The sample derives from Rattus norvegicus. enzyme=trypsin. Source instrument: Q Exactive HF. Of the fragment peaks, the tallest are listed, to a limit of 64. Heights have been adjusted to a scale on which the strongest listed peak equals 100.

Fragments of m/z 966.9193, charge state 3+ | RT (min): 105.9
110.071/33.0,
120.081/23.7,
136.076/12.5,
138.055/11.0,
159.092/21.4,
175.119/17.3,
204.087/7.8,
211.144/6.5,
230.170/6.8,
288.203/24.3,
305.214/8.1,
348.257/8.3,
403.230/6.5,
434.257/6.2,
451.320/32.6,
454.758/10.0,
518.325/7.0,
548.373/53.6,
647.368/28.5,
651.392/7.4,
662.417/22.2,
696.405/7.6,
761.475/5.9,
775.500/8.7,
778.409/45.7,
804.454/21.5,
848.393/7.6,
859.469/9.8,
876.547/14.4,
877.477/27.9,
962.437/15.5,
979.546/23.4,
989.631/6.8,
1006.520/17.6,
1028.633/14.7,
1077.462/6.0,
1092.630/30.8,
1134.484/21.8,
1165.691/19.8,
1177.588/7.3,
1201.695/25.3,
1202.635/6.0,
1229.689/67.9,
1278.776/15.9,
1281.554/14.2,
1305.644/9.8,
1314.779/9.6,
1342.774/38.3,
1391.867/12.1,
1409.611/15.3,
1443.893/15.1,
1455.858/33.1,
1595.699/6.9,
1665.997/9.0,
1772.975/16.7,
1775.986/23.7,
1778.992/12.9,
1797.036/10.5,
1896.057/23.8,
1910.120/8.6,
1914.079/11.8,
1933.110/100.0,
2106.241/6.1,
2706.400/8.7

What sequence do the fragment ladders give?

The neutral mass is 2897.736 Da for the 3+ precursor at m/z 966.9193.

From a start of water plus a proton (19.018), the y ions read from the C-terminal end:
y1 451.320: +432.302 = K(+304.21)
y2 548.373: +97.053 = P
y3 662.417: +114.044 = N
y4 775.500: +113.083 = L/I
y5 876.547: +101.047 = T
y6 989.631: +113.084 = L/I
y 1443.893: +454.262 = a gap, left open
Delta mass, final y ion to intact peptide (MH+): 1454.85 = a gap, left open

The b series is read from the N-terminus and starts from a proton (1.007):
b1 434.257: +433.250 = E with the terminal +304.21
b 761.475: +327.218 = a gap, left open
b 979.546: +218.071 = a gap that fits A + M(+15.99), or M + S (order open)
b 1092.630: +113.084 = L/I
b 1229.689: +137.059 = H
b 1342.774: +113.085 = L/I
b 1455.858: +113.084 = L/I
b 1665.997: +210.139 = a gap that fits L/I + P (order open)
b 1797.036: +131.039 = M
b 1910.120: +113.084 = L/I

Sequence with mass gaps: [TMTpro]-E(327.218 Da)(218.071 Da)LHLL(210.139 Da)MLLTLNPK[TMTpro]. I and L are not distinguished.

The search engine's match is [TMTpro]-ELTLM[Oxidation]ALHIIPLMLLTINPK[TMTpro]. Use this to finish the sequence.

327.218 = LTL (calculated 327.216)
218.071 = M[Oxidation]A (calculated 218.073)
210.139 = PL (calculated 210.137)
Its calculated mass is 2897.735 Da, and the precursor gives 2897.736.

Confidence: very strong
Peak labels:
1229.689  b8
548.373  y2
1342.774  b9
1455.858  b10
110.071  immonium H
451.320  y1
1092.630  b7
1201.695  a8
979.546  b6
662.417  y3
1165.691  b8-CH4SO
1278.776  b9-CH4SO
1443.893  y10
1028.633  b7-CH4SO
876.547  y5
1391.867  b10-CH4SO
1797.036  b13
1314.779  a9
1665.997  b12
775.500  y4
1910.120  b14
305.214  cleaved tag
989.631  y6
434.257  b1
2106.241  b16-H2O
761.475  b4